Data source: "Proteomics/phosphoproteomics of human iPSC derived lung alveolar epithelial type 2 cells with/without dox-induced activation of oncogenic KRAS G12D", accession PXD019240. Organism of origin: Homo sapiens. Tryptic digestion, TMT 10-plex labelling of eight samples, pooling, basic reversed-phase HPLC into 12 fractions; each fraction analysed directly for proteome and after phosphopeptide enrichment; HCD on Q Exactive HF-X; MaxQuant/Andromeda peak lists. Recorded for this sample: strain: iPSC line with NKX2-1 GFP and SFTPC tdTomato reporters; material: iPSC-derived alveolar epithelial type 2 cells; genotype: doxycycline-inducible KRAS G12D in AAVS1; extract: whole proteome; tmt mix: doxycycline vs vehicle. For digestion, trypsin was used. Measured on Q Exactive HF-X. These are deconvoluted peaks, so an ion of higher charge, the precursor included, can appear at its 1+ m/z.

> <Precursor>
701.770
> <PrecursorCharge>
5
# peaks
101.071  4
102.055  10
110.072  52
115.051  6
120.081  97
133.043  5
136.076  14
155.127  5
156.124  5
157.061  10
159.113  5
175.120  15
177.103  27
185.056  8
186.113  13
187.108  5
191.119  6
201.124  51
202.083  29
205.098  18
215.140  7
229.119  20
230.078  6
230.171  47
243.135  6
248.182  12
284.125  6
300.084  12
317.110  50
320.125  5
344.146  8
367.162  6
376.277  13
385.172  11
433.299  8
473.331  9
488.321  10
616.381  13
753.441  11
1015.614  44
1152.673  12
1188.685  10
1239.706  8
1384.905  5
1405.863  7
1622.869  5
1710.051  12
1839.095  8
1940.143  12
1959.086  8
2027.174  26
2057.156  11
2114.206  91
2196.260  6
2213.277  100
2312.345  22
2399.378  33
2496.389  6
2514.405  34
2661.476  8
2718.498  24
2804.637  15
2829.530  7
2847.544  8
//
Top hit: SNDIDLEGFDSVVSSTEK(tmt)LSHPTTSRPK(tmt) 99%
Modifications: a TMT 6/10/11-plex tag on K18 and a TMT 6/10/11-plex tag on K28
Share of listed intensity explained: 81%
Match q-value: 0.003
Observed mass: 3503.814 Da
Order not shown by the fragments: S1-N2, I4-L6, K18-L19, P22-R26
Labelled peaks: 102.055 (Imm-E), 110.072 (Imm-H), 120.081 (Imm-F), 159.113 (int SV-CO), 177.103 (int GF-CO), 185.056 (b2-NH3+), 187.108 (int SV), 201.124 (int LS), 202.083 (b2+), 205.098 (int GF), 215.140 (int LE-CO), 229.119 (int DI), 230.078 (int ND), 230.171 (intact tag), 243.135 (int LE), 300.084 (b3-NH3+), 317.110 (b3+), 320.125 (int GFD), 344.146 (int DID), 376.277 (y1+), 473.331 (y2+), 1015.614 (y7+), 1152.673 (y8+), 1239.706 (y9+), 1710.051 (y11+), 1839.095 (y12+), 1940.143 (y13+), 2027.174 (y14+), 2114.206 (y15+), 2196.260 (y16-NH3+), 2213.277 (y16+), 2312.345 (y17+), 2399.378 (y18+), 2496.389 (y19-H2O+), 2514.405 (y19+), 2661.476 (y20+), 2718.498 (y21+), 2829.530 (y22-H2O+), 2847.544 (y22+)